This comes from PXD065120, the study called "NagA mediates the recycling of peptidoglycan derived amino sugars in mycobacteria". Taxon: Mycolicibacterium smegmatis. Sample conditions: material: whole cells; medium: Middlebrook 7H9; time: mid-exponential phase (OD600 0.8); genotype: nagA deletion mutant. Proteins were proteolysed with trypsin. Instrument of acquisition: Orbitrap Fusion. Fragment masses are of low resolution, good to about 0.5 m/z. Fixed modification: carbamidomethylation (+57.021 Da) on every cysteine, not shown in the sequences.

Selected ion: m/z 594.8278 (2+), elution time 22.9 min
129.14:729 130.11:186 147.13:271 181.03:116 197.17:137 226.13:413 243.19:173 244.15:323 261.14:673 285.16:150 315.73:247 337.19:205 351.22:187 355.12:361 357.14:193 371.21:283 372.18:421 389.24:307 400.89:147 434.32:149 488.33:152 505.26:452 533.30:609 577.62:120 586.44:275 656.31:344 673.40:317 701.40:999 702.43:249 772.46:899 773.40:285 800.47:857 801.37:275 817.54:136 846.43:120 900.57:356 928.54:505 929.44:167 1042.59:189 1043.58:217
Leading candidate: GRGYVPAVQNK
P(correct): 99%
Could also be: none close
Modified residues: none
Error: -0.0 ppm
Matched intensity: 64%
Backbone bonds with an ion: 7 of 10
Precursor neutral mass: 1187.641 Da
Ion assignments:
129.14 729 y1-H2O
130.11 186 ?
147.13 271 y1
181.03 116 ?
197.17 137 b2-NH3
226.13 413 ?
243.19 173 a3 or y2-H2O
244.15 323 y2-NH3
261.14 673 y2
285.16 150 ?
315.73 247 b6++
337.19 205 ?
351.22 187 b7++
355.12 361 ?
357.14 193 ?
371.21 283 y3-H2O
372.18 421 y3-NH3
389.24 307 y3
400.89 147 b8++
434.32 149 b4
488.33 152 y4
505.26 452 ?
533.30 609 b5
577.62 120 ?
586.44 275 ?
656.31 344 y6
673.40 317 ?
701.40 999 b7
702.43 249 b7 13C
772.46 899 ?
773.40 285 ?
800.47 857 b8
801.37 275 b8 13C
817.54 136 ?
846.43 120 ?
900.57 356 ?
928.54 505 b9
929.44 167 b9 13C
1042.59 189 b10
1043.58 217 ?